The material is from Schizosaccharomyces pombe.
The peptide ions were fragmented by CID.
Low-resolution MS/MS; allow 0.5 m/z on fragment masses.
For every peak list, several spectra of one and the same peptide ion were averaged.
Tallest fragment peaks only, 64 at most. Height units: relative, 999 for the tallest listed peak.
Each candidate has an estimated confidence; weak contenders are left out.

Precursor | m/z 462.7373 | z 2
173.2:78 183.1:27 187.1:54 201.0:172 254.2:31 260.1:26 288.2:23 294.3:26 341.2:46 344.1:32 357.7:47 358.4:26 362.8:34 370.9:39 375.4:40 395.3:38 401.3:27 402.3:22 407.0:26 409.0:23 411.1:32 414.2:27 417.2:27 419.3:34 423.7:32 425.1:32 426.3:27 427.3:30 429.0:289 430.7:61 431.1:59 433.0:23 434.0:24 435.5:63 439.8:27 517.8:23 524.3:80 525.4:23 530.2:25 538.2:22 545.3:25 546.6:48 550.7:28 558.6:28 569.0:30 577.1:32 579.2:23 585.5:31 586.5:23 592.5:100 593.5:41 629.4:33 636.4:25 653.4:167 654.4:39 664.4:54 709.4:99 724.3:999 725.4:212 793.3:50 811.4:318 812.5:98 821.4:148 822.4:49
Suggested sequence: LSAEETFK, very strong
PTMs: none
Calculated mass: 923.4600 Da
Matched intensity: 52%
Cleavages seen: 6 of 7
Protein: SAM50-like protein SPAC17C9.06 (SPAC17C9.06, Q10478)
Species: Schizosaccharomyces pombe
Stretches of unproven order: F7-K8
Peak identities:
a2 173.2
b2-H2O 183.1
b2 201.0
b3-H2O 254.2
y2 294.3
y3 395.3
b4 401.3
y4 524.3
y4 isotope 525.4
b5 530.2
y5 653.4
y5 isotope 654.4
y6 724.3
y6 isotope 725.4
y7 811.4
y7 isotope 812.5